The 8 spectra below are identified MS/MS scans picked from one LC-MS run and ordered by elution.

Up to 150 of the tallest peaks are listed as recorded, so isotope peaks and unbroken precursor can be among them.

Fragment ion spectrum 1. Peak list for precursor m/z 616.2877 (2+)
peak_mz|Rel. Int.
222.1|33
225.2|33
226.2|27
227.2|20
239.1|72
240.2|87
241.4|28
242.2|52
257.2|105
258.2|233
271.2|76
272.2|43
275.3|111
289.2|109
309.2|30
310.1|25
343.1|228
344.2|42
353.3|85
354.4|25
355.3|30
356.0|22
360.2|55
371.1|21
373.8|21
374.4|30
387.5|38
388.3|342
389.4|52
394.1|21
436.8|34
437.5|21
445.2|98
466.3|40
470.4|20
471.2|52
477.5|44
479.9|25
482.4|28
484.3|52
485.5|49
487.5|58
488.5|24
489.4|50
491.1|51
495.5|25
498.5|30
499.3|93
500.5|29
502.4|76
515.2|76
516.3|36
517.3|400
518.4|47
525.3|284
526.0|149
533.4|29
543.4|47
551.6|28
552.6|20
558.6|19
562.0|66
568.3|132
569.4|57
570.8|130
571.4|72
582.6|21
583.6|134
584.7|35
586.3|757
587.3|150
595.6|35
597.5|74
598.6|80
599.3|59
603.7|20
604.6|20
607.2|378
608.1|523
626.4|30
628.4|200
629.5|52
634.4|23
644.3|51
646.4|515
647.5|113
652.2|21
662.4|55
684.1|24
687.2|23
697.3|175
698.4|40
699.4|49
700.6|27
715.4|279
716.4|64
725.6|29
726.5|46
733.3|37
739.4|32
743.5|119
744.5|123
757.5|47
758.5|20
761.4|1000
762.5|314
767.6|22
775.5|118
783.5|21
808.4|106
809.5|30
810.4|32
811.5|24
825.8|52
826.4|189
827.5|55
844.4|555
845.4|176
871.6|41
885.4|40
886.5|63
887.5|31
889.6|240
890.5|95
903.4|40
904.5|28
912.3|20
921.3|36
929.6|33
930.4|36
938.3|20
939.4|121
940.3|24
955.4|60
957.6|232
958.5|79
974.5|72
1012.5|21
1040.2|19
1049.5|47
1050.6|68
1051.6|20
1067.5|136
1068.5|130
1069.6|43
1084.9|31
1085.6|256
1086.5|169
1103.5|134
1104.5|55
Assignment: [Gln->pyro-Glu]-QAC[Carbamidomethyl]KDEELQK (0.99)
Matched peaks: [(761.4, "y6"), (586.3, "b5"), (844.4, "b7"), (646.4, "y5"), (517.3, "y4"), (607.2, "precursor-H2O 2+"), (388.3, "y3"), (762.5, "y6 isotope"), (525.3, "y8 2+"), (715.4, "b6"), (1085.6, "b9"), (889.6, "y7"), (258.2, "y2-NH3"), (957.6, "b8"), (343.1, "b3"), (628.4, "y5-H2O"), (826.4, "b7-H2O"), (845.4, "b7 isotope"), (697.3, "b6-H2O"), (1086.5, "b9 isotope"), (587.3, "b5 isotope"), (1067.5, "b9-H2O"), (568.3, "b5-H2O"), (939.4, "b8-H2O"), (743.5, "y6-H2O"), (647.5, "y5 isotope"), (275.3, "y2"), (257.2, "y2-H2O"), (445.2, "y7 2+"), (890.5, "y7 isotope"), (499.3, "y4-H2O"), (958.5, "b8 isotope"), (716.4, "b6 isotope"), (569.4, "b5-H2O isotope"), (389.4, "y3 isotope"), (471.2, "b4"), (629.5, "y5-H2O isotope"), (518.4, "y4 isotope"), (698.4, "b6-H2O isotope"), (500.5, "y4-H2O isotope")]

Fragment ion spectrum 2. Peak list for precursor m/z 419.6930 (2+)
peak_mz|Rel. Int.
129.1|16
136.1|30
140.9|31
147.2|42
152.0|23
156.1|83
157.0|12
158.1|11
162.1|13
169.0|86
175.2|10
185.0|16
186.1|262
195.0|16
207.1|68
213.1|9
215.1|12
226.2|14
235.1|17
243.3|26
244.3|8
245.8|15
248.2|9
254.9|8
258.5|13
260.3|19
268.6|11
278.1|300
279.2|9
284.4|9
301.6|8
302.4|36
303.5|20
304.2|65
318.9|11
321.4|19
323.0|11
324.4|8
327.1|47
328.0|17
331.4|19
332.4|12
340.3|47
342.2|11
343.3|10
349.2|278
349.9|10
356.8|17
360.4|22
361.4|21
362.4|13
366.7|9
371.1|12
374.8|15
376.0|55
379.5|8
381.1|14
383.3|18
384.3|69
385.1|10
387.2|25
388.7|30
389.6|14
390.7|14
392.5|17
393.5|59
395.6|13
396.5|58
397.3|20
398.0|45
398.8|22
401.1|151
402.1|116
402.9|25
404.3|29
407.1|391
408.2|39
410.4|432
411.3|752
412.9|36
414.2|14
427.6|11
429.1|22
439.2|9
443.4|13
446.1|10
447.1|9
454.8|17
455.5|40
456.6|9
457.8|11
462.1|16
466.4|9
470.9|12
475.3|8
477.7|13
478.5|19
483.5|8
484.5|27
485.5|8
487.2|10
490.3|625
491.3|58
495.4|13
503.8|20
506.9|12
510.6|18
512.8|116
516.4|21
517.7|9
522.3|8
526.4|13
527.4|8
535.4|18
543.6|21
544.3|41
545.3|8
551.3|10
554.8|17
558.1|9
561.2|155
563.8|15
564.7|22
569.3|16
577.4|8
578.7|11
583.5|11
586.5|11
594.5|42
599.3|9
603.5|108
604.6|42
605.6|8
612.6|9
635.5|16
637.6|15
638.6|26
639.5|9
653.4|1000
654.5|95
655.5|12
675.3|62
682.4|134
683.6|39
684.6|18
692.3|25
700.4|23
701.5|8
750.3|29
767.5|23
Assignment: ANYPDMK (0.99)
Matched peaks: [(653.4, "y5"), (490.3, "y4"), (410.4, "precursor-H2O 2+"), (278.1, "y2"), (349.2, "b3"), (186.1, "b2"), (561.2, "b5"), (654.5, "y5 isotope"), (169.0, "b2-NH3"), (675.3, "b6-NH3"), (491.3, "y4 isotope"), (147.2, "y1"), (544.3, "b5-NH3"), (136.1, "immonium Y"), (750.3, "y6-NH3"), (692.3, "b6"), (429.1, "b4-NH3"), (545.3, "b5-NH3 isotope")]

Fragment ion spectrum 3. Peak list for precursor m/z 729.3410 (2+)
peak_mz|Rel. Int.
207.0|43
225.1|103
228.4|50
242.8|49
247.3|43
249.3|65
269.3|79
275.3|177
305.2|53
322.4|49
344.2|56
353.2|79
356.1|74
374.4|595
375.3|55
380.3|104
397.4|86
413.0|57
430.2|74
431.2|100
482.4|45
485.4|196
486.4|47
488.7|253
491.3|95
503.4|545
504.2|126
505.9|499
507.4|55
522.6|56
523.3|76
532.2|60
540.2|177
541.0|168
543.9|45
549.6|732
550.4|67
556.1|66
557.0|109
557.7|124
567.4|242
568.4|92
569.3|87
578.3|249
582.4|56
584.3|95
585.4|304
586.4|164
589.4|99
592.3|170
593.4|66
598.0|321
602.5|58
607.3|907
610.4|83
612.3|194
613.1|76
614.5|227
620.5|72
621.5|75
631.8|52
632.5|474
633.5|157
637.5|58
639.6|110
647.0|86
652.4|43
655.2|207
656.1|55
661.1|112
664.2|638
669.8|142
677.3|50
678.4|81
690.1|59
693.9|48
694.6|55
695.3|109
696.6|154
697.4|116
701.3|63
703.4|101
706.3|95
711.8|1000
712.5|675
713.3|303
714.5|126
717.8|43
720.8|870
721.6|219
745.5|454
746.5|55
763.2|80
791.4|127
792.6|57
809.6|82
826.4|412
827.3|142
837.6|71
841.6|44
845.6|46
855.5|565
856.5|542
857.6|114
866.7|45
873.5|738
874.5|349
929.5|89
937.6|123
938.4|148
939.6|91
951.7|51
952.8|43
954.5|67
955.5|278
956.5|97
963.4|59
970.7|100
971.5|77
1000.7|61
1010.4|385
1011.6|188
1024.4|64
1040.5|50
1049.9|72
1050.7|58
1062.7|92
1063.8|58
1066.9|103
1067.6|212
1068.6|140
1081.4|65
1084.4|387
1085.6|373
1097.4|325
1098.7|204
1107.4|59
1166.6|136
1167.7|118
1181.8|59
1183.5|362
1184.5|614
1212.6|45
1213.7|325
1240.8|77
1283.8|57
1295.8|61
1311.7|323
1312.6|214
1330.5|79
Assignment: MNDSHQIEEVGAK (0.99)
Matched peaks: [(607.3, "y11 2+"), (720.8, "precursor-H2O 2+"), (873.5, "y8"), (549.6, "y10 2+"), (664.2, "y12 2+"), (374.4, "y4"), (503.4, "y5"), (505.9, "y9 2+"), (632.5, "y6"), (745.5, "y7"), (826.4, "b7"), (1084.4, "b9"), (1010.4, "y9"), (1183.5, "b10"), (874.5, "y8 isotope"), (1097.4, "y10"), (1311.7, "b12"), (585.4, "b5"), (955.5, "b8"), (567.4, "b5-H2O"), (1312.6, "b12 isotope"), (485.4, "y5-H2O"), (275.3, "y3"), (633.5, "y6 isotope"), (938.4, "b8-NH3"), (827.3, "b7 isotope"), (1166.6, "b10-NH3"), (504.2, "y5 isotope"), (1167.7, "b10-NH3 isotope"), (695.3, "b6-H2O"), (431.2, "b4-NH3"), (956.5, "b8 isotope"), (568.4, "b5-H2O isotope"), (939.6, "b8-NH3 isotope"), (430.2, "b4-H2O"), (344.2, "b3-NH3"), (375.3, "y4 isotope"), (746.5, "y7 isotope")]

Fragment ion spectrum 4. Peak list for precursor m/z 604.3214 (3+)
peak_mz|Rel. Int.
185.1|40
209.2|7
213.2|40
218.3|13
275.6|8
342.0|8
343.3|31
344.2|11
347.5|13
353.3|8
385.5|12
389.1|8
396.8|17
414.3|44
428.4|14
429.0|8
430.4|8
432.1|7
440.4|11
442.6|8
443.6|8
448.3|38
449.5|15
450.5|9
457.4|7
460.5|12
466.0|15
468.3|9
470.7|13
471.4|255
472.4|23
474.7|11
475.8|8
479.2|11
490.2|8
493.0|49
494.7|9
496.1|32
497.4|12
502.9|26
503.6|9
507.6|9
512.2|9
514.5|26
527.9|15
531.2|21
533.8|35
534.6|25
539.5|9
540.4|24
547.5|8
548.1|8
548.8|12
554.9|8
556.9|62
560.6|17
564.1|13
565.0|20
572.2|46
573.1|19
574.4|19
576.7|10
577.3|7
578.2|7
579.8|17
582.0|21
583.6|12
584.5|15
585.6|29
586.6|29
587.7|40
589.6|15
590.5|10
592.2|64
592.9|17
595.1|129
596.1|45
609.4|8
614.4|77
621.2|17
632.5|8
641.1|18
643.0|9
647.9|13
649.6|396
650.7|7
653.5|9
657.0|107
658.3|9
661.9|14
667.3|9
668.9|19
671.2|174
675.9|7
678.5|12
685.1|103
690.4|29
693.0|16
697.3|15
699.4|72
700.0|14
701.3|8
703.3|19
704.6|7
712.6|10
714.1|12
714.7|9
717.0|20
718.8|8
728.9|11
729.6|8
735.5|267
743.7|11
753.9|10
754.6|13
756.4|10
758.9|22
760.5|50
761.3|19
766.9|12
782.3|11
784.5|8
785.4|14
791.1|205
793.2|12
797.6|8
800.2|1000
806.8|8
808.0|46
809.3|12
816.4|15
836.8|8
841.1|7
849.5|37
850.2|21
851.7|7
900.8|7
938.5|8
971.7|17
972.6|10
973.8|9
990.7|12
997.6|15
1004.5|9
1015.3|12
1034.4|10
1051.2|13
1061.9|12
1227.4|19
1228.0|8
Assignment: IVETAGQQERDIGAAPR (0.99)
Matched peaks: [(800.2, "y15 2+"), (649.6, "y12 2+"), (471.4, "y5"), (791.1, "y15-H2O 2+"), (671.2, "b12 2+"), (685.1, "y13 2+"), (614.4, "b11 2+"), (493.0, "y9 2+"), (185.1, "a2"), (213.2, "b2"), (849.5, "y16 2+"), (343.3, "y3"), (690.4, "b13-H2O 2+"), (472.4, "y5 isotope")]

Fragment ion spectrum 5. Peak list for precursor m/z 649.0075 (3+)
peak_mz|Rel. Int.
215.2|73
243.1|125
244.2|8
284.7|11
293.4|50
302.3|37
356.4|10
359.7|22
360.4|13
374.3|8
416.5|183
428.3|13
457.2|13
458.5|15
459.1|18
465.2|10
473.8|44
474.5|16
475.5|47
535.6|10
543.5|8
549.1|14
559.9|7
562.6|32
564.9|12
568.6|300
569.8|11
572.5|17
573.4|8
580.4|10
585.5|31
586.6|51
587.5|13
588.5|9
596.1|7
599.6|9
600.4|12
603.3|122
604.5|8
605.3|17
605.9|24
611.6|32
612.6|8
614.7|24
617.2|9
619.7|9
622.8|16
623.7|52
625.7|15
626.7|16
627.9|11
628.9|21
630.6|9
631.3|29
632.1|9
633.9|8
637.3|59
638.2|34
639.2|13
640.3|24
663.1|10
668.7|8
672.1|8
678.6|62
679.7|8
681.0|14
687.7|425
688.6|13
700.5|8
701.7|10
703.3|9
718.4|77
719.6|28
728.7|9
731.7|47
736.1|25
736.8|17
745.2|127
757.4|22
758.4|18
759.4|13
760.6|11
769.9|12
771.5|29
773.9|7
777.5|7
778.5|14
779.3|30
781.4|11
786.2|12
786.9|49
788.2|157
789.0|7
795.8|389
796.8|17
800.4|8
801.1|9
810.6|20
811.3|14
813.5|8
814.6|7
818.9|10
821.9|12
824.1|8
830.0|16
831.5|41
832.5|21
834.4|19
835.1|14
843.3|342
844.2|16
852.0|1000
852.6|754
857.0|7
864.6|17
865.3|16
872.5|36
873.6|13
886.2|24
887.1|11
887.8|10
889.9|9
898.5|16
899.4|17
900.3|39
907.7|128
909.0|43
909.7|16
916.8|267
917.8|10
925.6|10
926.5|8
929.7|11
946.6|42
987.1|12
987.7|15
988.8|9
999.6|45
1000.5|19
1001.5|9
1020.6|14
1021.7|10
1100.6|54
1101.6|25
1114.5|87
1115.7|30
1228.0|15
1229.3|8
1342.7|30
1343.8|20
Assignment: IELTDVRGDDIDQTRAK (0.99)
Matched peaks: [(852.0, "y15 2+"), (687.7, "y12 2+"), (795.8, "y14 2+"), (568.6, "y15 3+"), (916.8, "y16 2+"), (416.5, "y7 2+"), (907.7, "y16-H2O 2+"), (745.2, "y13 2+"), (243.1, "b2"), (603.3, "y5"), (1114.5, "b10"), (718.4, "y6"), (215.2, "a2"), (1100.6, "y10-H2O"), (999.6, "b9"), (473.8, "y8 2+"), (946.6, "y8"), (831.5, "y7"), (302.3, "y5 2+"), (585.5, "y5-H2O"), (1342.7, "b12"), (1115.7, "b10 isotope"), (719.6, "y6 isotope"), (1101.6, "y10-H2O isotope"), (359.7, "y6 2+"), (628.9, "y11-H2O 2+"), (832.5, "y7 isotope"), (1343.8, "b12 isotope"), (1000.5, "b9 isotope"), (604.5, "y5 isotope")]

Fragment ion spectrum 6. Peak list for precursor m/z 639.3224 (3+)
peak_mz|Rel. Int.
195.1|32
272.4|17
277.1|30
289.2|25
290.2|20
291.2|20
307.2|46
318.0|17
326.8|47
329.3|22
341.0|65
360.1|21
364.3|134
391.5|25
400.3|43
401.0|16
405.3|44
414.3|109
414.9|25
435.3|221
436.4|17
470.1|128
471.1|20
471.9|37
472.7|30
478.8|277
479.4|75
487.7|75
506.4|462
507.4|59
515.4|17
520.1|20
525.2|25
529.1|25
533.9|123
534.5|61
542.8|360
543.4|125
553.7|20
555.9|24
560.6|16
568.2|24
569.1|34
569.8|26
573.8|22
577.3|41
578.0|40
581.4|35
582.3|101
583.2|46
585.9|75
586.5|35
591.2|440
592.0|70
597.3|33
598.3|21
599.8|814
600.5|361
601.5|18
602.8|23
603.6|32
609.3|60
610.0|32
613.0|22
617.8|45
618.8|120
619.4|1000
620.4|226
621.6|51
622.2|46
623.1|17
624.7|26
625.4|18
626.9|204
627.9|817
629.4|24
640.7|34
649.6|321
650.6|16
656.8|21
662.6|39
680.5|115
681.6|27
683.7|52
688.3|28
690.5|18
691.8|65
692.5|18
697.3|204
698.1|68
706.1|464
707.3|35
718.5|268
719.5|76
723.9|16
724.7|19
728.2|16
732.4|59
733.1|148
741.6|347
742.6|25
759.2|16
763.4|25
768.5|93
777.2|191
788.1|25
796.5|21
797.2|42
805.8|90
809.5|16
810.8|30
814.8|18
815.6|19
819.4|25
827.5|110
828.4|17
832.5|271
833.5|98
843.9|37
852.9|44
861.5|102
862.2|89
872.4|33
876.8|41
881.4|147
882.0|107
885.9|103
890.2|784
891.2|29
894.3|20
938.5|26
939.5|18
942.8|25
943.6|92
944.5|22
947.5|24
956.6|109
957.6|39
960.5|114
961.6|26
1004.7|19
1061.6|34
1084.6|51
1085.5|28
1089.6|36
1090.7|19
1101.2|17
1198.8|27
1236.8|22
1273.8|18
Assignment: HGTREVFEQNVLAAGC[Carbamidomethyl]K (0.99)
Matched peaks: [(619.4, "y6"), (599.8, "b10 2+"), (890.2, "y16 2+"), (706.1, "b12 2+"), (506.4, "y5"), (542.8, "b9 2+"), (741.6, "b13 2+"), (649.6, "b11 2+"), (478.8, "b8 2+"), (832.5, "y8"), (718.5, "y7"), (620.4, "y6 isotope"), (435.3, "y4"), (777.2, "b14 2+"), (733.1, "y13 2+"), (364.3, "y3"), (470.1, "b8-H2O 2+"), (533.9, "b9-H2O 2+"), (618.8, "y11 2+"), (680.5, "b6"), (960.5, "y9"), (827.5, "b7"), (414.3, "b7 2+"), (956.6, "b8"), (885.9, "b16 2+"), (861.5, "y15 2+"), (833.5, "y8 isotope"), (943.6, "y9-NH3"), (805.8, "b15 2+"), (719.5, "y7 isotope"), (507.4, "y5 isotope"), (1084.6, "b9"), (307.2, "y2"), (957.6, "b8 isotope"), (1089.6, "y10"), (581.4, "b5"), (195.1, "b2"), (1085.5, "b9 isotope"), (681.6, "b6 isotope"), (961.6, "y9 isotope"), (944.5, "y9-NH3 isotope"), (1090.7, "y10 isotope"), (828.4, "b7 isotope"), (436.4, "y4 isotope")]

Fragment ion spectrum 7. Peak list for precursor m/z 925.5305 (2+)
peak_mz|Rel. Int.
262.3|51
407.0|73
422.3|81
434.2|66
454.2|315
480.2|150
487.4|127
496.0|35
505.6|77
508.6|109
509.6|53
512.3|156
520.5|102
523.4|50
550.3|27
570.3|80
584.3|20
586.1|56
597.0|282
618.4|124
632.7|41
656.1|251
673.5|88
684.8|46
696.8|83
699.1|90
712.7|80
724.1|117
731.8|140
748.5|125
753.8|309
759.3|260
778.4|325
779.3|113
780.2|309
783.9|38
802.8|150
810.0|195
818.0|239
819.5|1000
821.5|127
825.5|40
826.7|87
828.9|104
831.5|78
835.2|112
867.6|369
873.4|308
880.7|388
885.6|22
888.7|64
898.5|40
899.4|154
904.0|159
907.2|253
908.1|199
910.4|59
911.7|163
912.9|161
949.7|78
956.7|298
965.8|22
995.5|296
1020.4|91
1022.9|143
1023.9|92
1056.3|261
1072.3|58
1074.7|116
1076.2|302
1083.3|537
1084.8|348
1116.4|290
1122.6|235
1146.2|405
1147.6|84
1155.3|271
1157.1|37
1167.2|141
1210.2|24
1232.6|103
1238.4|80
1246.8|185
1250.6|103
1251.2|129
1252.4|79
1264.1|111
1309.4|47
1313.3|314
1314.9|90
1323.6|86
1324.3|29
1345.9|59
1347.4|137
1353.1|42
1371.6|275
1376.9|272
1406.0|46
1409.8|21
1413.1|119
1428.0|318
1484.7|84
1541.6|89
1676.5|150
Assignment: LVPLIQNAGAAALIAGDSR (0.99)
Matched peaks: [(819.5, "y17 2+"), (778.4, "b7"), (1428.0, "y15"), (873.4, "y9"), (821.5, "a8"), (618.4, "y6"), (779.3, "b7 isotope"), (1232.6, "b13"), (1314.9, "y14"), (831.5, "b8-H2O"), (434.2, "y4"), (888.7, "b9-H2O"), (1345.9, "b14"), (262.3, "y2"), (1409.8, "y15-H2O")]

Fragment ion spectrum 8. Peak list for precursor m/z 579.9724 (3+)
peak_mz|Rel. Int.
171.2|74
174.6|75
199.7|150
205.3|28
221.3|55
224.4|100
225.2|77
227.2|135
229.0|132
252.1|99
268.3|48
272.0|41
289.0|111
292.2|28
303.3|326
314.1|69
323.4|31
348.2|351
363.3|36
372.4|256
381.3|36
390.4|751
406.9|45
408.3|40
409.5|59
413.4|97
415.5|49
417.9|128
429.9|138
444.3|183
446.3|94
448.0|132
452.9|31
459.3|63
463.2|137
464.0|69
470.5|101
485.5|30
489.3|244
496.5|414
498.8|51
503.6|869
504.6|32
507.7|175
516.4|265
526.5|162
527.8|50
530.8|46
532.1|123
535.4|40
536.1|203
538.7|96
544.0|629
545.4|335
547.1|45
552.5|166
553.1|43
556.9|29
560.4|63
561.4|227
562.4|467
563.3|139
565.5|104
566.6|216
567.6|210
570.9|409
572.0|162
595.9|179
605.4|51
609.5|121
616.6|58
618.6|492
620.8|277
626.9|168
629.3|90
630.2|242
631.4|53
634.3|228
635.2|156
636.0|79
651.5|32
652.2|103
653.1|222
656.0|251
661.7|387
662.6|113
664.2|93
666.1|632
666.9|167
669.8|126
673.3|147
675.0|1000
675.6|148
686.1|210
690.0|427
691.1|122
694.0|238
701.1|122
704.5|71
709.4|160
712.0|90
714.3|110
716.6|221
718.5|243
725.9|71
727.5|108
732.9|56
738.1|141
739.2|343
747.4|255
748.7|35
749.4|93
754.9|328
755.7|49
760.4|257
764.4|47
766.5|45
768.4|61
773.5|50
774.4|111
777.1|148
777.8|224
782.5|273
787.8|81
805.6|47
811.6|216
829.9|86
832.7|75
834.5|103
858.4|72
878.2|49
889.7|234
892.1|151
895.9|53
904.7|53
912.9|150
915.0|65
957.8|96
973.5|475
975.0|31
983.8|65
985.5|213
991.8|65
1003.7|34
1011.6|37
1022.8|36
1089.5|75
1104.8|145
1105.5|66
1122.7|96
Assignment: DVRDFSALSLMISQR (0.99)
Matched peaks: [(675.0, "b12 2+"), (503.6, "y4"), (390.4, "y3"), (666.1, "b12-H2O 2+"), (544.0, "b10-H2O 2+"), (618.6, "b11 2+"), (496.5, "b9 2+"), (303.3, "y2"), (782.5, "b14 2+"), (747.4, "y6"), (718.5, "b13 2+"), (626.9, "y11 2+"), (1104.8, "b10"), (417.9, "y7 2+"), (834.5, "y7"), (904.7, "b8"), (504.6, "y4 isotope"), (452.9, "b8 2+")]

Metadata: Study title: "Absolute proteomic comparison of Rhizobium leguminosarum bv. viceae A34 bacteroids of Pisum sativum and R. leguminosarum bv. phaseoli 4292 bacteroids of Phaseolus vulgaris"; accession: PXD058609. Conditions of this sample: material: root nodule bacteroids. Proteins were subjected to digestion with trypsin. The instrument in this experiment was LTQ Orbitrap; ions were fragmented by CID. Fragment m/z values are accurate only to about 0.5.